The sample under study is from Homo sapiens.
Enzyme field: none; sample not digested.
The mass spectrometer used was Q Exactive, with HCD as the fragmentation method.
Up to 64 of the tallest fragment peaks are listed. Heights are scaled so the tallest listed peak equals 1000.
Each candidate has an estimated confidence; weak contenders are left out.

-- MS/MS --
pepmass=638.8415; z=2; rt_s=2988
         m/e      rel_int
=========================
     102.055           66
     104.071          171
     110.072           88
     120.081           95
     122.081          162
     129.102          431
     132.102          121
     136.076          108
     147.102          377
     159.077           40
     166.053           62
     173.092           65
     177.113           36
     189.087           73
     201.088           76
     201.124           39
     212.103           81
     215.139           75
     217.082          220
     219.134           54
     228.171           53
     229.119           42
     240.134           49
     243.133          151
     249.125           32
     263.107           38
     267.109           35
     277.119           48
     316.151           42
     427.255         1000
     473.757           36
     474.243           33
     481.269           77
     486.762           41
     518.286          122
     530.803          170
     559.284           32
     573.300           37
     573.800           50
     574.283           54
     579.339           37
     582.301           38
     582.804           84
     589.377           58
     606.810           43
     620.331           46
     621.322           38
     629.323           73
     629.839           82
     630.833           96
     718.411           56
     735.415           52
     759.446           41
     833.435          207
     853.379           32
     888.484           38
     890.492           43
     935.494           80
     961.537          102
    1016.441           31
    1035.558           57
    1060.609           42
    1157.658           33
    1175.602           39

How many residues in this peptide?
It contains 11 residues.

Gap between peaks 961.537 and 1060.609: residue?
For a gap of 99.072, the match is valine (V), with residue mass 99.068.

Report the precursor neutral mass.
1275.668 Da, found by subtracting 1.00728 from the m/z and multiplying the difference by 2.

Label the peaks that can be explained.
132.10,y1 +L
219.13,y2 +S
589.38,y5 +IRT
718.41,y6 +E
833.44,y7 +D
961.54,y8 +K
481.27,y8²⁺
1060.61,y9 +V
530.80,y9²⁺
217.08,b2 +SE
316.15,b3 +V
573.30,b10²⁺
201.12,y2-H2O
189.09,a2
629.84,precursor-H2O²⁺
102.06,E immonium
573.80,b10²⁺ isotope

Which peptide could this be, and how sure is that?
SEVKDEIRTSL
Chance of being right: 99%

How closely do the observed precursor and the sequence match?
Calculation gives m/z 638.8408, hence an error of +1.1 ppm.

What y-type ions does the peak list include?
y1, y2, y5, y6, y7, y8 and y9.

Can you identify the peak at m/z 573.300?
m/z 573.300, ion b10²⁺, the first 10 residues (SEVKDEIRTS), charge 2+.

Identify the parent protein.
Centriolin (CNTRL, Q7Z7A1), residues 2162 to 2172.